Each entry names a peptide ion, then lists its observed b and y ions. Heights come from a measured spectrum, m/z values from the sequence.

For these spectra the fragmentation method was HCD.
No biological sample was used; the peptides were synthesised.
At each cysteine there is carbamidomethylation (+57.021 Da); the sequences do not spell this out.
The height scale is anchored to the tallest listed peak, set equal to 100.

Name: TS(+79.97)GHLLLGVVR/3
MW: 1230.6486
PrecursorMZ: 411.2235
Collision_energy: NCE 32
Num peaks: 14
175.119 20 y(1)
232.070 1 b(4)^2
272.184 2 y(5)^2
274.187 14 y(2)
288.613 1 b(5)^2
373.256 10 y(3)
430.277 100 y(4)
453.798 2 y(8)^2
463.134 12 b(4)
543.361 67 y(5)
576.218 10 b(5)
656.445 26 y(6)
689.302 4 b(6)
769.529 19 y(7)

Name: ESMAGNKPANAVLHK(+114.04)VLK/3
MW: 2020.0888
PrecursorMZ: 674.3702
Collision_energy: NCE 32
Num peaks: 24
147.113 87 y(1)
217.082 48 b(2)
260.197 61 y(2)
348.122 21 b(3)
369.735 33 y(5)^2
426.277 21 y(6)^2
475.811 8 y(7)^2
500.729 10 b(10)^2
536.248 14 b(11)^2
601.403 52 y(4)
652.396 61 y(11)^2
716.443 29 y(12)^2
738.462 86 y(5)
773.465 17 y(13)^2
801.976 86 y(14)^2
837.494 87 y(15)^2
851.546 93 y(6)
903.014 46 y(16)^2
946.530 17 y(17)^2
950.615 28 y(7)
1021.652 14 y(8)
1071.489 13 b(11)
1170.557 11 b(12)
1303.784 100 y(11)

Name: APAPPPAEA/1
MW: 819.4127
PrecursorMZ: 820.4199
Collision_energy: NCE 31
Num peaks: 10
169.097 7 b(2)
240.134 2 b(3)
337.187 7 b(4)
387.187 8 y(4)
434.240 5 b(5)
484.240 49 y(5)
581.293 100 y(6)
602.330 2 b(7)
652.330 5 y(7)
731.372 2 b(8)

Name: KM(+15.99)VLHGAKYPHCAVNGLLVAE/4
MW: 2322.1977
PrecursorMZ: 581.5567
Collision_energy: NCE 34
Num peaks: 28
148.060 100 y(1)
219.098 71 y(2)
313.178 2 b(5)^2
318.166 4 y(3)
341.689 1 b(6)^2
377.207 2 b(7)^2
480.241 2 b(12)^3
488.290 2 b(4)
503.920 6 b(13)^3
522.787 2 b(9)^2
536.943 8 b(14)^3
574.957 7 b(15)^3
593.964 42 b(16)^3
625.349 6 b(5)
631.659 11 b(17)^3
639.842 3 b(11)^2
669.354 3 b(18)^3
682.370 2 b(6)
683.363 1 y(19)^3
702.376 1 b(19)^3
715.398 2 y(7)
732.375 3 y(20)^3
753.408 3 b(7)
755.376 4 b(13)^2
804.911 7 b(14)^2
890.443 17 b(16)^2
946.985 16 b(17)^2
1003.527 6 b(18)^2

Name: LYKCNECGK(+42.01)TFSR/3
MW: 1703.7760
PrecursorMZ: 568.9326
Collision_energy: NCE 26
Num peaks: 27
175.119 4 y(1)
255.637 3 y(4)^2
262.151 7 y(2)
277.155 9 b(2)
340.690 4 y(5)^2
369.201 2 y(6)^2
404.687 5 b(6)^2
409.219 14 y(3)
449.216 12 y(7)^2
484.702 4 b(7)^2
510.267 44 y(4)
513.737 1 y(8)^2
565.280 2 b(4)
598.265 2 b(9)^2
650.774 7 y(10)^2
679.323 3 b(5)
680.373 10 y(5)
714.822 100 y(11)^2
737.394 36 y(6)
796.353 77 y(12)^2
808.366 6 b(6)
897.425 16 y(7)
968.396 1 b(7)
1025.418 2 b(8)
1026.467 3 y(8)
1140.510 3 y(9)
1300.541 4 y(10)

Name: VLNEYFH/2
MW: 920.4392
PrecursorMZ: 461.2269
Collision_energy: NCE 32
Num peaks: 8
156.077 100 y(1)
213.160 23 b(2)
303.145 71 y(2)
327.203 3 b(3)
466.208 23 y(3)
595.251 13 y(4)
709.294 55 y(5)
822.378 22 y(6)

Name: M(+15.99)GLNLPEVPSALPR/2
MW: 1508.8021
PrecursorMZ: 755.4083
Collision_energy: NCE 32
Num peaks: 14
205.064 8 b(2)
272.172 5 y(2)
318.148 14 b(3)
385.256 1 y(3)
432.191 16 b(4)
483.274 2 y(9)^2
545.275 19 b(5)
640.378 22 y(6)
739.446 9 y(7)
868.489 3 y(8)
870.439 1 b(8)
965.541 100 y(9)
1078.625 9 y(10)
1192.668 14 y(11)

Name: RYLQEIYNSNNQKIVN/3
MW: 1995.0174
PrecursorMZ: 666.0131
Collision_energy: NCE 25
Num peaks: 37
133.061 73 y(1)
232.129 31 y(2)
281.161 3 b(4)^2
320.172 2 b(2)
345.213 2 y(3)
345.682 14 b(5)^2
358.208 1 y(6)^2
402.224 12 b(6)^2
433.256 7 b(3)
458.746 3 y(8)^2
473.308 7 y(4)
483.756 6 b(7)^2
515.767 3 y(9)^2
540.777 4 b(8)^2
561.314 11 b(4)
584.293 12 b(9)^2
597.299 4 y(10)^2
601.367 6 y(5)
690.357 56 b(5)
698.336 6 b(11)^2
715.410 10 y(6)
762.365 11 b(12)^2
782.392 2 y(13)^2
803.441 66 b(6)
826.413 25 b(13)^2
829.453 11 y(7)
882.955 100 b(14)^2
916.485 13 y(8)
932.489 54 b(15)^2
966.504 26 b(7)
1030.528 13 y(9)
1080.547 11 b(8)
1167.579 4 b(9)
1193.591 5 y(10)
1281.622 3 b(10)
1395.665 2 b(11)
1523.724 3 b(12)

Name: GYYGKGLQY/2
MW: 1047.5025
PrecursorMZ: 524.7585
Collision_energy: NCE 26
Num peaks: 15
182.081 44 y(1)
221.092 33 b(2)
310.140 5 y(2)
384.155 6 b(3)
414.716 14 y(7)^2
434.222 4 b(8)^2
441.177 2 b(4)
496.248 1 y(8)^2
569.272 1 b(5)
608.340 4 y(5)
626.293 2 b(6)
665.362 55 y(6)
739.377 17 b(7)
828.425 100 y(7)
867.436 30 b(8)

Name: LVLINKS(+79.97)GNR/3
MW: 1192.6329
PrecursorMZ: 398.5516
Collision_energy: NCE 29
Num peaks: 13
175.119 51 y(1)
213.160 100 b(2)
289.162 9 y(2)
321.142 22 y(5)^2
326.244 6 b(3)
346.183 58 y(3)
378.163 80 y(6)^2
434.705 51 y(7)^2
491.247 62 y(8)^2
513.182 24 y(4)
540.782 14 y(9)^2
755.320 55 y(6)
868.404 12 y(7)